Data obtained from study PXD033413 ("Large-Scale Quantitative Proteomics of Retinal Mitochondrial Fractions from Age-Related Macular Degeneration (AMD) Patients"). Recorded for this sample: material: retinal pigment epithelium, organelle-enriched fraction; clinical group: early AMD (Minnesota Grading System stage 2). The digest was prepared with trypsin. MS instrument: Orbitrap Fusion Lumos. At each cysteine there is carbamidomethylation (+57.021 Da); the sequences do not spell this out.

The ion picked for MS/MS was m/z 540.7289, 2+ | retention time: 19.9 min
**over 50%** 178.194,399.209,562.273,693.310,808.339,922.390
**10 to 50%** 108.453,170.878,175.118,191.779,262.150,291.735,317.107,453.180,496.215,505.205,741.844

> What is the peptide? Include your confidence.
ASNDMYHSR
Certainty: very strong
Alternative assignments: nothing close

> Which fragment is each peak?
175.12: y1 +R
262.15: y2 +S
399.21: y3 +H
562.27: y4 +Y
693.31: y5 +M
808.34: y6 +D
922.39: y7 +N
505.21: y8++ +S
453.18: y7-NH3++
317.11: SND internal

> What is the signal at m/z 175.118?
m/z 175.118 represents y1, namely the last residue (R), charge 1+.